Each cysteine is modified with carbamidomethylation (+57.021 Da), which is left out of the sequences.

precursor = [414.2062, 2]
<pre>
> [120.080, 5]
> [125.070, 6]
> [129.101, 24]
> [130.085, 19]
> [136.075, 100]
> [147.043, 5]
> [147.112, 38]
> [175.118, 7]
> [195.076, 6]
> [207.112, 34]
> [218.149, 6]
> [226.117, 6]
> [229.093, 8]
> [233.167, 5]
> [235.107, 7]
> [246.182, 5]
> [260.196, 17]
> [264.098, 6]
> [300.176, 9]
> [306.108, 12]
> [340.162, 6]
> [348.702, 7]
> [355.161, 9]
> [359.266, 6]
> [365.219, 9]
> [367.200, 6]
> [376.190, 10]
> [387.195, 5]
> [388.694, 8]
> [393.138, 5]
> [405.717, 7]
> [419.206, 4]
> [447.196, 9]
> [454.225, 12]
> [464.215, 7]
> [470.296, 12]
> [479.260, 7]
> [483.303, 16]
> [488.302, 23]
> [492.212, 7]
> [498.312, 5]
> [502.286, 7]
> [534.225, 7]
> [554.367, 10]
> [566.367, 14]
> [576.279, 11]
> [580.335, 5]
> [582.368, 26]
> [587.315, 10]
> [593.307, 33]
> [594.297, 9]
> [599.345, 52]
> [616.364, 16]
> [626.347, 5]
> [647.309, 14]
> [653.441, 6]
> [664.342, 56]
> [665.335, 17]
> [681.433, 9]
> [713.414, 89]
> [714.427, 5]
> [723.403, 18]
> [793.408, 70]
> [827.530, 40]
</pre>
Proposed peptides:
#1 YANNFAK	firm, 99%
Mods: none
Elemental formula: C38H54N10O11
Monoisotopic mass: 826.3974 Da
Share of listed intensity explained: 36%
Bond coverage: 6 of 6
Protein match: Dynactin subunit 2 (DCTN2-p50, Q7K2D2)
Residues: 319-325
Taxon: Drosophila melanogaster
Order not shown by the fragments: none
Fragment matches: 120.080 = imm(F), 129.101 = y1-H2O, 130.085 = y1-NH3, 136.075 = imm(Y), 147.112 = y1, 207.112 = a2, 218.149 = y2, 235.107 = b2, 365.219 = y3, 447.196 = internal-ANNF, 479.260 = y4, 576.279 = y5-NH3, 593.307 = y5, 647.309 = y6-NH3, 664.342 = y6
Looks chimeric with: NPQEVLK/2 at m/z 414.23, with 260.196 = y2, 340.162 = b3, 359.266 = y3, 616.364 = y5, 713.414 = y6

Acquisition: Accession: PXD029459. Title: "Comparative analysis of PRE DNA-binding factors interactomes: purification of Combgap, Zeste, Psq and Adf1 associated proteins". Sample from Drosophila melanogaster. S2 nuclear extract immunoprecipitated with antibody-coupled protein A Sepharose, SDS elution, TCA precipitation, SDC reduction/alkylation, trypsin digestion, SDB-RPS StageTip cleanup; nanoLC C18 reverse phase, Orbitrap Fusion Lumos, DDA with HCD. Sample details: strain: S2 cells; material: nuclear extract; extract: immunoprecipitation eluate. Protein cleavage by trypsin. Instrument used: Orbitrap Fusion Lumos.